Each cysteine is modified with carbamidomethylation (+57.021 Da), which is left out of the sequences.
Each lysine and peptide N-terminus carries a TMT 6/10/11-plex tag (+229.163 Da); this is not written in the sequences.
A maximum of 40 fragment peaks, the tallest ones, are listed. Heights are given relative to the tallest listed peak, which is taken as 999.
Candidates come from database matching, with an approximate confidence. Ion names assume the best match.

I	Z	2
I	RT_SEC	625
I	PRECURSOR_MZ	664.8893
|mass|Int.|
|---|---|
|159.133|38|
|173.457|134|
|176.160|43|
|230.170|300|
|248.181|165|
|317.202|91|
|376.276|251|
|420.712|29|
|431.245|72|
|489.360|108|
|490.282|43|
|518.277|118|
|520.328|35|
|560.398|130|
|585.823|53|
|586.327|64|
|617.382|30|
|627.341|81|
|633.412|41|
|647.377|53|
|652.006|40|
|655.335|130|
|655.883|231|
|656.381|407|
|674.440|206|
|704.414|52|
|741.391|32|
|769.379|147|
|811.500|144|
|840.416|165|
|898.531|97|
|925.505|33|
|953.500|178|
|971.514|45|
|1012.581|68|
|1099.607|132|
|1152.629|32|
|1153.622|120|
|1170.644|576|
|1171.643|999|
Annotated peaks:
376.276,y1 +K
489.360,y2 +L
560.398,y3 +A
674.440,y4 +N
811.500,y5 +H
898.531,y6 +S
1012.581,y7 +N
317.202,b1 +S
431.245,b2 +N
518.277,b3 +S
655.335,b4 +H
769.379,b5 +N
840.416,b6 +A
420.712,b6++
953.500,b7 +L
490.282,a3
627.341,a4
925.505,a7
655.883,precursor-H2O++
656.381,precursor-NH3++
230.170,intact tag
Peptide candidates:
- SNSHNALK | confident
Modified residues: only the fixed ones | Formula: C51[13C]8H99N15[15N]2O17 | Monoisotopic mass: 1327.7614 Da | Error: +2.0 ppm | Explained intensity: 53% | Cleavages seen: 7 of 7 | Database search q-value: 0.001 | Protein: Creatine kinase B-type (CKB, P12277) | Position in protein: 4-11 | Observed mass: 1327.764 Da

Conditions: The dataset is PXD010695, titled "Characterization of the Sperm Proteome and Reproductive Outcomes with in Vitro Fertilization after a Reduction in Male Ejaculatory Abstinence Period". The material is from Homo sapiens. Conditions of this sample: material: sperm from semen; clinical group: normal. The protease used was trypsin. Setup: Orbitrap Fusion, HCD.